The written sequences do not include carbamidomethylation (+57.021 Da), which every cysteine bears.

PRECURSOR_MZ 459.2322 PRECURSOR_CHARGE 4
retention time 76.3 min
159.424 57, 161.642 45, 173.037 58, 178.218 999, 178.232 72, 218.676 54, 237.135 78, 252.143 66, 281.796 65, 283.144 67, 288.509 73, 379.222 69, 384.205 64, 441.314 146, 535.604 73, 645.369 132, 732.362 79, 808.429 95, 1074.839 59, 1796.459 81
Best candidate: VHFFNSFFYDK[GG]LR - 90%
Modified residues: a diglycine remnant of ubiquitin on K11 | Chemical formula: C89H120N22O21 | Error: -0.1 ppm | Matched intensity: 15% | Species: Homo sapiens | Measured neutral mass: 1832.900 Da | Order not fixed by the main ion series: V1-H2, F4-F8, D10-R13
Peak assignments:
159.424 57 = none, 161.642 45 = none, 173.037 58 = none, 178.218 999 = none, 178.232 72 = none, 218.676 54 = none, 237.135 78 = b2, 252.143 66 = none, 281.796 65 = none, 283.144 67 = none, 288.509 73 = none, 379.222 69 = none, 384.205 64 = b3, 441.314 146 = none, 535.604 73 = none, 645.369 132 = y4, 732.362 79 = none, 808.429 95 = y5, 1074.839 59 = none, 1796.459 81 = none

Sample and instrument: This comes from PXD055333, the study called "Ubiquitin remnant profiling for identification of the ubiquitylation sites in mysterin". Material from Homo sapiens was analysed. Experimental condition: strain: HEK293T; material: cells; genotype: mysterin RING finger mutant (H4014N) overexpression; extract: K-ε-GG ubiquitin remnant peptide enrichment. Peptides were produced with trypsin as the protease. Instrument: Orbitrap Fusion Lumos; fragmentation: HCD.